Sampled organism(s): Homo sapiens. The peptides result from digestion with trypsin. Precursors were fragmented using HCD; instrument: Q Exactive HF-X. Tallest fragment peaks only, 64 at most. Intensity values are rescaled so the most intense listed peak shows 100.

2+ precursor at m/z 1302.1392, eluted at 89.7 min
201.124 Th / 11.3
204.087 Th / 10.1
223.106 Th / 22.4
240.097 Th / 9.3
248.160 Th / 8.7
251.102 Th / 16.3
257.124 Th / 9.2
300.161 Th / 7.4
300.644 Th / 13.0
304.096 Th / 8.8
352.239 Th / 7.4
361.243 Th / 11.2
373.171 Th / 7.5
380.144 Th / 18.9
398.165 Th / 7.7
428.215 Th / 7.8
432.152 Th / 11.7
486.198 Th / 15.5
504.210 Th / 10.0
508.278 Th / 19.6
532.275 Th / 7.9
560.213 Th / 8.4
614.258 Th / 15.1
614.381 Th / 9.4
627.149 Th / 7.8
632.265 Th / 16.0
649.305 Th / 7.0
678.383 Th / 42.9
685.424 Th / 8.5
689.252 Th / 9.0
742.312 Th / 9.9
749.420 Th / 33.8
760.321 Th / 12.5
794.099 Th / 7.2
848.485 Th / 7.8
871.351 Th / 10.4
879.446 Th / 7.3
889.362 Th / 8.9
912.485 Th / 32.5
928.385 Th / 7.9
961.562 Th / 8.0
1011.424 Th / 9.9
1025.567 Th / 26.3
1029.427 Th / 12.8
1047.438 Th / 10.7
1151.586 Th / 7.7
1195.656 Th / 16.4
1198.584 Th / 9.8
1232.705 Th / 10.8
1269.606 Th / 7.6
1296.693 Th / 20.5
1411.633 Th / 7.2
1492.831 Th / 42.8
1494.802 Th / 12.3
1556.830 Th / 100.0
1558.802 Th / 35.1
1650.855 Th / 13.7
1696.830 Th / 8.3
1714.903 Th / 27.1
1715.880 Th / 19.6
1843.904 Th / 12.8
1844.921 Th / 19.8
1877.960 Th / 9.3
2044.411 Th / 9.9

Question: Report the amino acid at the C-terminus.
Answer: Lysine [K].

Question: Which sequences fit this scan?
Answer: TVDGMQQEGTPYTGILYAGIM[Oxidation]LTK
ID confidence: 99%

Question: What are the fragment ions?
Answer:
248.160	y2
361.243	y3
508.278	y4
678.383	y6
749.420	y7
912.485	y8
1025.567	y9
1556.830	y14
1714.903	y16
201.124	b2
373.171	b4
504.210	b5
632.265	b6
760.321	b7
889.362	b8
1047.438	b10
614.381	y6-CH4SO
685.424	y7-CH4SO
848.485	y8-CH4SO
961.562	y9-CH4SO
1492.831	y14-CH4SO
486.198	b5-H2O
614.258	b6-H2O
742.312	b7-H2O
871.351	b8-H2O
928.385	b9-H2O
1029.427	b10-H2O
257.124	int. QQ
304.096	int. DGM
432.152	int. DGMQ
532.275	int. PYTGI